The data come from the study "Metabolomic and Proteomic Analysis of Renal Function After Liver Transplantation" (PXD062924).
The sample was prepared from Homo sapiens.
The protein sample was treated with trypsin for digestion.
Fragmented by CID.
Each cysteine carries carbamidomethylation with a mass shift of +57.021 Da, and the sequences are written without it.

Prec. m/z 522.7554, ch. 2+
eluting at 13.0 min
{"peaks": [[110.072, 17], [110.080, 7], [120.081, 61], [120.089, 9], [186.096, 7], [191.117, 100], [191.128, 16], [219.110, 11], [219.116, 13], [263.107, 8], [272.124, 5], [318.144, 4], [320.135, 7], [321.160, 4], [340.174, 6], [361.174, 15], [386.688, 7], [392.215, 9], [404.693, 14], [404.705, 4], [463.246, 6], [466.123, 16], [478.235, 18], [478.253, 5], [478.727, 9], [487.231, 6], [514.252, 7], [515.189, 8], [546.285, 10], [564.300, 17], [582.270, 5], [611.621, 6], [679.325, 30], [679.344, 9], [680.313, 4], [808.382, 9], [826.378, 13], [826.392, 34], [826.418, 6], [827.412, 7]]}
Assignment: AFFDTASTGK
P(correct): 99%
Mods: none
Chemical formula: C47H69N11O16
Theoretical neutral mass: 1043.4924 Da
Error: +3.7 ppm
Cleavages seen: 6 of 9
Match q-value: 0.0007
Protein match: Fibrinogen alpha chain (FGA, P02671)
Location: 518-527
Taxon: Homo sapiens
Measured neutral mass: 1043.496 Da
Identified fragments:
191.12	a2
120.08	Imm-F
826.39	y8
679.33	y7
478.24	y9-H2O++
564.30	y6
361.17	TAST internal
404.69	y8-H2O++
219.11	b2
546.29	y6-H2O
392.22	y4
478.73	y9-NH3++
808.38	y8-H2O
487.23	y9++
463.25	y5